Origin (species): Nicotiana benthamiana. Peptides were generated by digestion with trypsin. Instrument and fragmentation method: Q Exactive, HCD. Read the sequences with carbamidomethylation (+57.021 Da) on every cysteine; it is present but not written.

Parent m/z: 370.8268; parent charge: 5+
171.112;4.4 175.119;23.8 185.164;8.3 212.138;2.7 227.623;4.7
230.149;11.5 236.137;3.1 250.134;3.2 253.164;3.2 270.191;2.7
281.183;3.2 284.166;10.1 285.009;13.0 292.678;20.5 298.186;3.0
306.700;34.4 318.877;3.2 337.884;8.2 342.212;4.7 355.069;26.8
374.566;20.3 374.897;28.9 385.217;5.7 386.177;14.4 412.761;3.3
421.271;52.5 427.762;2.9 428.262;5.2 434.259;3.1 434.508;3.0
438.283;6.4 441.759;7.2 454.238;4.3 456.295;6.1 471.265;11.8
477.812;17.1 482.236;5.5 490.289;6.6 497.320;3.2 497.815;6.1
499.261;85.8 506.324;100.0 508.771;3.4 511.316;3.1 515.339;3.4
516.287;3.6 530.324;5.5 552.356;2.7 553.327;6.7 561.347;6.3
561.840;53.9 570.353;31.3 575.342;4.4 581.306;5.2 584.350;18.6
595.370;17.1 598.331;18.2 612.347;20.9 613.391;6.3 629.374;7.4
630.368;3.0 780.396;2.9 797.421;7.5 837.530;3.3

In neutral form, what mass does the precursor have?
1849.098 Da, the result of (m/z minus 1.00728) times 5.

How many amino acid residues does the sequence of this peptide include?
Its length is 16 residues.

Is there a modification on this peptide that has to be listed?
No modification to report.

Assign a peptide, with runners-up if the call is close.
VLRDNIQGITKPAIRR, high

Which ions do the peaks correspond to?
m/z 175.119: y1
m/z 515.339: y4
m/z 306.700: y5^2+
m/z 421.271: y7^2+
m/z 281.183: y7^3+
m/z 477.812: y8^2+
m/z 318.877: y8^3+
m/z 506.324: y9^2+
m/z 337.884: y9^3+
m/z 570.353: y10^2+
m/z 584.350: y15^3+
m/z 598.331: b5
m/z 595.370: y5-NH3
m/z 298.186: y5-NH3^2+
m/z 412.761: y7-NH3^2+
m/z 497.320: y9-H2O^2+
m/z 497.815: y9-NH3^2+
m/z 561.347: y10-H2O^2+
m/z 561.840: y10-NH3^2+
m/z 581.306: b5-NH3
m/z 185.164: a2
m/z 171.112: internal GI
m/z 212.138: internal TK-H2O
m/z 230.149: internal TK
m/z 270.191: internal LR
m/z 385.217: internal LRD
m/z 386.177: internal RDN
m/z 438.283: internal PAIR
m/z 499.261: internal LRDN

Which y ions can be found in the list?
y1, y4, y5, y7, y8, y9, y10 and y15.

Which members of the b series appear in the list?
b5.

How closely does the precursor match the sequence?
The calculated m/z equals 370.8275; accordingly, the error equals -1.8 ppm.